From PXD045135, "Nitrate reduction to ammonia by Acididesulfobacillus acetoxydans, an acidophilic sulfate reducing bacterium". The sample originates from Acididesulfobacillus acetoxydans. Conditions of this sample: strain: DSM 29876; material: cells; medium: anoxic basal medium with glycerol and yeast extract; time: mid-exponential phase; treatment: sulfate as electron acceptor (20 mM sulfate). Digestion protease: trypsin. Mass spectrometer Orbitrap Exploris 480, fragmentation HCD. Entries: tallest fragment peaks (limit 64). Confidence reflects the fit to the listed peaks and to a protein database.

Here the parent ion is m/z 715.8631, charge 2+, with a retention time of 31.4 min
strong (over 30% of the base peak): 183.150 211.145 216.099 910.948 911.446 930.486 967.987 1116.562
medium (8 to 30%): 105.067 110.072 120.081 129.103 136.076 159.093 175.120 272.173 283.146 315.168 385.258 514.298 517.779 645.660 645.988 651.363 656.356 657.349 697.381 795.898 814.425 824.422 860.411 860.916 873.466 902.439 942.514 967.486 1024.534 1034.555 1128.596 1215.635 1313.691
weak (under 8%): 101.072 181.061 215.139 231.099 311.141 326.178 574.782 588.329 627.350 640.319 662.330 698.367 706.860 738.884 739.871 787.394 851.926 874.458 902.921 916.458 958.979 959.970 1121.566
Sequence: SQVWGGEVWLNR - 0.99
Precursor mass error: +1.0 ppm; Explained intensity: 25%; Cleavages seen: 6 of 11; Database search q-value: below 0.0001; From protein: 4Fe-4S ferredoxin, iron-sulphur binding, conserved site (DEACI_4128, A0A8S0Y4V7); Observed mass: 1429.712 Da; Order taken from the database: S1-Q2, G6-V8, W9-N11
Explained peaks: imm Q at 101.07; imm W at 159.09; y1 at 175.12; b2 at 216.10; b3 at 315.17; y4 at 588.33; precursor-H2O²⁺ at 706.86; y7 at 873.47; y8 at 930.49; y9 at 1116.56; y10 at 1215.64